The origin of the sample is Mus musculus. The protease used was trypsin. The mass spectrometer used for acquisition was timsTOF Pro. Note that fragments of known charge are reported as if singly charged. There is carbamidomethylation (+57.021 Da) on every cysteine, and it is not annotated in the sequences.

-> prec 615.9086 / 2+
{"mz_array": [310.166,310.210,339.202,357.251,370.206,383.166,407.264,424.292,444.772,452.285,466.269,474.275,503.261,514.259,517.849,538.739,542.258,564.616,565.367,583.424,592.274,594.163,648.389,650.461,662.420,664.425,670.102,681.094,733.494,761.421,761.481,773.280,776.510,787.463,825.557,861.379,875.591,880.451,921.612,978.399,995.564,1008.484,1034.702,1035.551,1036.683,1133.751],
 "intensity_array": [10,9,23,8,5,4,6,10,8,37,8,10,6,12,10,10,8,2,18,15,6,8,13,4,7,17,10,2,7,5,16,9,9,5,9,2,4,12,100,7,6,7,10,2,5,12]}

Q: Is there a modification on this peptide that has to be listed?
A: Negative.

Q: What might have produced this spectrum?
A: PVIPQLIIPIK
Match confidence: 99%

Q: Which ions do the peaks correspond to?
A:
| m/z | ion |
|---|---|
| 357.251 | y3 |
| 583.424 | y5 |
| 921.612 | y8 |
| 1034.702 | y9 |
| 517.849 | y9++ |
| 1133.751 | y10 |
| 310.210 | b3 |
| 407.264 | b4 |
| 761.481 | b7 |
| 733.494 | a7 |
| 339.202 | IPQ internal |
| 452.285 | IPQL internal |
| 565.367 | PQLII internal |
| 662.420 | PQLIIP internal |